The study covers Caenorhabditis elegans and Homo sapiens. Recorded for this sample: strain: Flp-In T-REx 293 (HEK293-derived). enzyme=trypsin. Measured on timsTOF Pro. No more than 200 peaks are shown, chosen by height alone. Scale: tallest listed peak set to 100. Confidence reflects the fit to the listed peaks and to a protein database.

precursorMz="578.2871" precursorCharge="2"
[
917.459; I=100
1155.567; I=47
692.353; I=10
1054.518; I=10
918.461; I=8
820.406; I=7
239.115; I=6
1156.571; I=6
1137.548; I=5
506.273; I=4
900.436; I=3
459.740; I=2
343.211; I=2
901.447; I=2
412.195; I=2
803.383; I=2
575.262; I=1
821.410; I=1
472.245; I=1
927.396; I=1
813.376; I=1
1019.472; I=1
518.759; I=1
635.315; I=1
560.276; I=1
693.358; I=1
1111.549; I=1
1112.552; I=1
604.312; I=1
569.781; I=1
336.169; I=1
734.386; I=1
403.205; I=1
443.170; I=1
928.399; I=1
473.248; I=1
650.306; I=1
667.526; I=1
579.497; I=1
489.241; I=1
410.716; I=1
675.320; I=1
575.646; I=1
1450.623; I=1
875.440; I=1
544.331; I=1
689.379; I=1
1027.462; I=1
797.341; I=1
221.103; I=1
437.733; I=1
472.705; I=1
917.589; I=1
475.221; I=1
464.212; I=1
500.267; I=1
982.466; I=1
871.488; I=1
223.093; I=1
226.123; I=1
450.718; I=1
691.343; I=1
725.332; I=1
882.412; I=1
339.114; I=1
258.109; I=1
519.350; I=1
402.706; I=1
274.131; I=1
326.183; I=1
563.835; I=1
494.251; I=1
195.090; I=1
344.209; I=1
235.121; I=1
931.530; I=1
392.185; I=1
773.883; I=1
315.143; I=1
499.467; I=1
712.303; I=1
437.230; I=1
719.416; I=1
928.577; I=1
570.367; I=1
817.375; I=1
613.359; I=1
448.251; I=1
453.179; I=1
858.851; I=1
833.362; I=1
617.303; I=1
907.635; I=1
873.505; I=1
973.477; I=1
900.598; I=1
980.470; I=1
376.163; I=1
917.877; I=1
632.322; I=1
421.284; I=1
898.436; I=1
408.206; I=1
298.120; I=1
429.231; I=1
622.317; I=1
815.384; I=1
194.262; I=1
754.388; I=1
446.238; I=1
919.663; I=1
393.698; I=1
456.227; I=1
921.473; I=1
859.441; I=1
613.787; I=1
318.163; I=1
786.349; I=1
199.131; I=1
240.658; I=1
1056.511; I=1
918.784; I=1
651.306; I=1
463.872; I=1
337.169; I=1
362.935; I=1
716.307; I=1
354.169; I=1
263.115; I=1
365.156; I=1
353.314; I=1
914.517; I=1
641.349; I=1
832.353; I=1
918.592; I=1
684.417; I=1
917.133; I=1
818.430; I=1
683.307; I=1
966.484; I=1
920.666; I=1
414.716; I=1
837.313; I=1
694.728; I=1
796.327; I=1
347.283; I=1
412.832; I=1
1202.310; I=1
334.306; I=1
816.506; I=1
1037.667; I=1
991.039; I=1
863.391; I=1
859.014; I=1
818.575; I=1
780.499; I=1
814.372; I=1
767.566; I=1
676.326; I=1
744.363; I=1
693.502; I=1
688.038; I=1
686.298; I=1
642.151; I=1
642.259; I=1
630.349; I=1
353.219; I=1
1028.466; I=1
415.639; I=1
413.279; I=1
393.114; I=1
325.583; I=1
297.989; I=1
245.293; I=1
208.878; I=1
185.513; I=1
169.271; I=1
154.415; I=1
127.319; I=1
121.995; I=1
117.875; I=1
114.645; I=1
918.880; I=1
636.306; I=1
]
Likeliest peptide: THPQWYPAR - 0.99
Modified residues: none
Error: -2.1 ppm
Matched intensity: 81%
Bond coverage: 6 of 8
From protein: Very-long-chain enoyl-CoA reductase (TECR, Q9NZ01)
Residues: 39-47
Precursor neutral mass: 1154.560 Da
Marked peaks: b2-H2O+ 221.103; int. HP 235.121; b2+ 239.115; int. QW 315.143; b3-H2O+ 318.163; y3-NH3+ 326.183; b3+ 336.169; b3+ 13C 337.169; y3+ 343.211; y6++ 410.716; y7-NH3++ 450.718; y4-NH3+ 489.241; y4+ 506.273; precursor-NH3++ 569.781; int. PQWY 575.262; b5+ 650.306; b5+ 13C 651.306; y5-NH3+ 675.320; y5-NH3+ 13C 676.326; y5+ 692.353; y5+ 13C 693.358; b6-NH3+ 796.327; y6-NH3+ 803.383; b6+ 813.376; b6+ 13C 814.372; y6+ 820.406; y6+ 13C 821.410; y7-NH3+ 900.436; y7-NH3+ 13C 901.447; y7+ 917.459; y7+ 13C 918.461; y8+ 1054.518; precursor+ 1155.567; precursor+ 13C 1156.571